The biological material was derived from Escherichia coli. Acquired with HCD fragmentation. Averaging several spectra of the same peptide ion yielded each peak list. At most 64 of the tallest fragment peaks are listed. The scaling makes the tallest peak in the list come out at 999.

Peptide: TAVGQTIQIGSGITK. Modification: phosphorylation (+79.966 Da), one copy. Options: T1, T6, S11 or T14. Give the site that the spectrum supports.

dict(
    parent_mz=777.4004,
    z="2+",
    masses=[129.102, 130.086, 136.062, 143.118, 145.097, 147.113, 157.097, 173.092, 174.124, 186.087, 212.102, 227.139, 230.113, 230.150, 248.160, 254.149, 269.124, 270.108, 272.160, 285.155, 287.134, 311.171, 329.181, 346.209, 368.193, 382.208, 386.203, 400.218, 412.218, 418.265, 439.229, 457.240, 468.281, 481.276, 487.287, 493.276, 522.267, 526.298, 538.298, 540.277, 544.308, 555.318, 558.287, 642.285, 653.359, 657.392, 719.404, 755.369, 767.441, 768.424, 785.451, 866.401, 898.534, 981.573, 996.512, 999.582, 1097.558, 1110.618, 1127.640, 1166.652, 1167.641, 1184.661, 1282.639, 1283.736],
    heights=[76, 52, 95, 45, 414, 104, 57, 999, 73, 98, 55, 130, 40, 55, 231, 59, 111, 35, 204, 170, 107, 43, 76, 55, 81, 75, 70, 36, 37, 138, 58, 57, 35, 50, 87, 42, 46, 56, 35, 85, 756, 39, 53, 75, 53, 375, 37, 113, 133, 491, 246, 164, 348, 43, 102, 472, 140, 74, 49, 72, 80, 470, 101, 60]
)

y2+ at 248.160 and y4+ at 418.265: consistent with S11, not with T14. Modification at S11 explains y6+ at 642.285, y7+ at 755.369 and y9+ at 996.512; modification at T6 does not. The signal assigned to b2+ at 173.092, b3+ at 272.160 and y10+ at 1097.558 is compatible with S11 and not with T1. The site turns out to be S11: TAVGQTIQIGS(+79.97)GITK.

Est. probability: 0.99
Fragment ions: 147.113 (y1+); 248.160 (y2+); 418.265 (y4+); 642.285 (y6+); 755.369 (y7+); 996.512 (y9+); 1097.558 (y10+); 1282.639 (y12+); 173.092 (b2+); 272.160 (b3+); 329.181 (b4+); 457.240 (b5+); 558.287 (b6+); 129.102 (y1-H2O+); 130.086 (y1-NH3+); 230.150 (y2-H2O+); 487.287 (y5-H3PO4+); 544.308 (y6-H3PO4+); 657.392 (y7-H3PO4+); 785.451 (y8-H3PO4+); 866.401 (y8-NH3+); 898.534 (y9-H3PO4+); 999.582 (y10-H3PO4+); 1127.640 (y11-H3PO4+); 1184.661 (y12-H3PO4+); 1283.736 (y13-H3PO4+); 254.149 (b3-H2O+); 311.171 (b4-H2O+); 439.229 (b5-H2O+); 540.277 (b6-H2O+); 653.359 (b7-H2O+); 145.097 (a2+); 157.097 (int(VG)); 186.087 (int(GQ)); 212.102 (int(QT-H2O)); 230.113 (int(QT)); 269.124 (int(GQT-H2O)); 285.155 (int(VGQ)); 287.134 (int(GQT)); 386.203 (int(VGQT)); 400.218 (int(GQTI))